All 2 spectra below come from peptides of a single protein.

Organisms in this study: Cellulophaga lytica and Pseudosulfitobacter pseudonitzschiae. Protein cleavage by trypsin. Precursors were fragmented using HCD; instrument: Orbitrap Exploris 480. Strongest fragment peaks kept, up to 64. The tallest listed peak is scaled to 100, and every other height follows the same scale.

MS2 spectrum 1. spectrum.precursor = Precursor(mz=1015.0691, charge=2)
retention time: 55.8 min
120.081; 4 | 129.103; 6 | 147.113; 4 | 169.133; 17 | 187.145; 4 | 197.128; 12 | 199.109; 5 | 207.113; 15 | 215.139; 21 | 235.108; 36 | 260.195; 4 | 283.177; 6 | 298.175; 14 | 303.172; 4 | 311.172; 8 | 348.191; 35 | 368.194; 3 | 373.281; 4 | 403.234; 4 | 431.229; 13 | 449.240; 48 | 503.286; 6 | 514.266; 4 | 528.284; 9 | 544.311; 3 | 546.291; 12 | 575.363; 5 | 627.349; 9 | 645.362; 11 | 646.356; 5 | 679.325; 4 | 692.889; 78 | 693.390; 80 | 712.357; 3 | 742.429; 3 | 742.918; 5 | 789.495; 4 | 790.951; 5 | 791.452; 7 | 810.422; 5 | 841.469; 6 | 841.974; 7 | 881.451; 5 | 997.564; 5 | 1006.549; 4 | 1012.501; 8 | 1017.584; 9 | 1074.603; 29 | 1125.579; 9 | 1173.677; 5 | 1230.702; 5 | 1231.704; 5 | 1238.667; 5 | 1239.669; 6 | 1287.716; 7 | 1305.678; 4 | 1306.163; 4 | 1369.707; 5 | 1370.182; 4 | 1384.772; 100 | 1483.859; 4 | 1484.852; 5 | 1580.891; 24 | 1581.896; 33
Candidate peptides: {"SFITPVPGGVGPMTIAMLLK": "99%"}
Annotated peaks:
120.081; 4 immonium F | 129.103; 6 y1-H2O | 147.113; 4 y1 | 169.133; 17 internal PV-CO | 187.145; 4 internal IT-CO | 197.128; 12 internal PV | 199.109; 5 internal TP | 207.113; 15 a2 | 215.139; 21 internal IT | 235.108; 36 b2 | 260.195; 4 y2 | 283.177; 6 unassigned | 298.175; 14 internal TPV | 303.172; 4 unassigned | 311.172; 8 internal VPGG | 348.191; 35 b3 | 368.194; 3 internal PGGVG | 373.281; 4 y3 | 403.234; 4 unassigned | 431.229; 13 b4-H2O | 449.240; 48 b4 | 503.286; 6 unassigned | 514.266; 4 internal PMTIA | 528.284; 9 b5-H2O | 544.311; 3 unassigned | 546.291; 12 b5 | 575.363; 5 y5 | 627.349; 9 b6-H2O | 645.362; 11 b6 | 646.356; 5 unassigned | 679.325; 4 unassigned | 692.889; 78 y14++ | 693.390; 80 y14++ isotope | 712.357; 3 unassigned | 742.429; 3 y15++ | 742.918; 5 unassigned | 789.495; 4 y7 | 790.951; 5 y16++ | 791.452; 7 y16++ isotope | 810.422; 5 unassigned | 841.469; 6 y17++ | 841.974; 7 y17++ isotope | 881.451; 5 unassigned | 997.564; 5 unassigned | 1006.549; 4 precursor-NH3++ | 1012.501; 8 unassigned | 1017.584; 9 y9 | 1074.603; 29 y10 | 1125.579; 9 unassigned | 1173.677; 5 y11 | 1230.702; 5 y12 | 1231.704; 5 y12 isotope | 1238.667; 5 unassigned | 1239.669; 6 unassigned | 1287.716; 7 y13 | 1305.678; 4 unassigned | 1306.163; 4 unassigned | 1369.707; 5 unassigned | 1370.182; 4 unassigned | 1384.772; 100 y14 | 1483.859; 4 y15 | 1484.852; 5 y15 isotope | 1580.891; 24 y16 | 1581.896; 33 y16 isotope

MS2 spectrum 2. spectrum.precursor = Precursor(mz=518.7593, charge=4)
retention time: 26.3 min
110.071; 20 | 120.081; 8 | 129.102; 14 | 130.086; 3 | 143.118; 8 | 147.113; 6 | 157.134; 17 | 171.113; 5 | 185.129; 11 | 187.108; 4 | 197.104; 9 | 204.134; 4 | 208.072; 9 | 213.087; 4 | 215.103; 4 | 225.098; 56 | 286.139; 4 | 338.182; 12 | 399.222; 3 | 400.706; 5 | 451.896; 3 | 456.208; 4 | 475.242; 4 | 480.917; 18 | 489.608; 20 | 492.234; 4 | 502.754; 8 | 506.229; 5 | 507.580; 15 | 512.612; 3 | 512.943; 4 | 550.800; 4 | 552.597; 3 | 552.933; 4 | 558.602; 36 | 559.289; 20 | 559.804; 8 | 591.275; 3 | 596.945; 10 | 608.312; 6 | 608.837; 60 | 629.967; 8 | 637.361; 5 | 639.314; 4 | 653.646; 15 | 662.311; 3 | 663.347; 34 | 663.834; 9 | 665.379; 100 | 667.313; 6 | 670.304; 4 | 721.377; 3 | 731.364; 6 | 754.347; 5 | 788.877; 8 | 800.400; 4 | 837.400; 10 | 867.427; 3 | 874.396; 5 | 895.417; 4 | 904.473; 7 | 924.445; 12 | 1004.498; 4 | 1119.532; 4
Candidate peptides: {"LAVDPDKDVDGFHPTNFGK": "99%"}
Annotated peaks:
110.071; 20 immonium H | 120.081; 8 immonium F | 129.102; 14 y1-H2O | 130.086; 3 y1-NH3 | 143.118; 8 unassigned | 147.113; 6 y1 | 157.134; 17 a2 | 171.113; 5 unassigned | 185.129; 11 b2 | 187.108; 4 y2-NH3 | 197.104; 9 unassigned | 204.134; 4 y2 | 208.072; 9 unassigned | 213.087; 4 unassigned | 215.103; 4 unassigned | 225.098; 56 unassigned | 286.139; 4 internal AVD | 338.182; 12 unassigned | 399.222; 3 b4 | 400.706; 5 y7++ | 451.896; 3 unassigned | 456.208; 4 internal DPDK | 475.242; 4 unassigned | 480.917; 18 unassigned | 489.608; 20 unassigned | 492.234; 4 unassigned | 502.754; 8 y9++ | 506.229; 5 unassigned | 507.580; 15 unassigned | 512.612; 3 unassigned | 512.943; 4 unassigned | 550.800; 4 unassigned | 552.597; 3 unassigned | 552.933; 4 unassigned | 558.602; 36 y15+++ | 559.289; 20 unassigned | 559.804; 8 unassigned | 591.275; 3 unassigned | 596.945; 10 y16+++ | 608.312; 6 unassigned | 608.837; 60 unassigned | 629.967; 8 y17+++ | 637.361; 5 unassigned | 639.314; 4 unassigned | 653.646; 15 y18+++ | 662.311; 3 unassigned | 663.347; 34 y6 | 663.834; 9 unassigned | 665.379; 100 unassigned | 667.313; 6 y12++ | 670.304; 4 internal PDKDVD | 721.377; 3 unassigned | 731.364; 6 y13++ | 754.347; 5 unassigned | 788.877; 8 y14++ | 800.400; 4 y7 | 837.400; 10 y15++ | 867.427; 3 unassigned | 874.396; 5 unassigned | 895.417; 4 unassigned | 904.473; 7 unassigned | 924.445; 12 unassigned | 1004.498; 4 y9 | 1119.532; 4 y10

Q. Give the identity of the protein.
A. Bifunctional protein FolD (folD, F0RF32, Cellulophaga lytica).

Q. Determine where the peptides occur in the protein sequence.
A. LAVDPDKDVDGFHPTNFGK (110-128), SFITPVPGGVGPMTIAMLLK (262-281).

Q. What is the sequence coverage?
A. The covered part amounts to 39 of 295 residues (13%).